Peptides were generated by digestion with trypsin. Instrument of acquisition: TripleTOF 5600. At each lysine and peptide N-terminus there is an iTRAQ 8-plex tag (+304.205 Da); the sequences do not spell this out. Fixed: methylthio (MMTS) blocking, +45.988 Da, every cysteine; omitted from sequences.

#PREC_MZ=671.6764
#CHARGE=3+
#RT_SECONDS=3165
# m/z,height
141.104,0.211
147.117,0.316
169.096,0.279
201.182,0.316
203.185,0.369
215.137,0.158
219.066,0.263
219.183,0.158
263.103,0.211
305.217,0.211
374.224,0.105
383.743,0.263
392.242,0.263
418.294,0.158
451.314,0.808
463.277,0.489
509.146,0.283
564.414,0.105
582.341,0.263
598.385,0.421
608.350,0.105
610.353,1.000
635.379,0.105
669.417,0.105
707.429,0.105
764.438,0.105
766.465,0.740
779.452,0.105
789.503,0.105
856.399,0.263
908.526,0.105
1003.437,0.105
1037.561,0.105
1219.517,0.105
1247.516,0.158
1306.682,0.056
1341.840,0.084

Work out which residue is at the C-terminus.
K = lysine.

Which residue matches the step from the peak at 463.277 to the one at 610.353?
A difference of 147.076 is observed; it matches phenylalanine (F), residue mass 147.068.

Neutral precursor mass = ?
Using (m/z − 1.00728) × 3, the mass is 2012.007 Da.

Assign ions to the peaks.
451.314 (y1 +K) | 598.385 (y2 +F) | 669.417 (y3 +A) | 766.465 (y4 +P) | 383.743 (y4++) | 392.242 (b1 +S) | 463.277 (b2 +A) | 610.353 (b3 +F) | 856.399 (b5 +PC) | 1247.516 (b8 +FDE) | 582.341 (a3) | 169.096 (int(PA)) | 263.103 (int(FD)) | 509.146 (int(PCFD))

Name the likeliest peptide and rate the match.
SAFPCFDEPAFK - 0.99

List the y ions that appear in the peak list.
y1, y2, y3 and y4.

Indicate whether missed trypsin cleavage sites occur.
None were missed.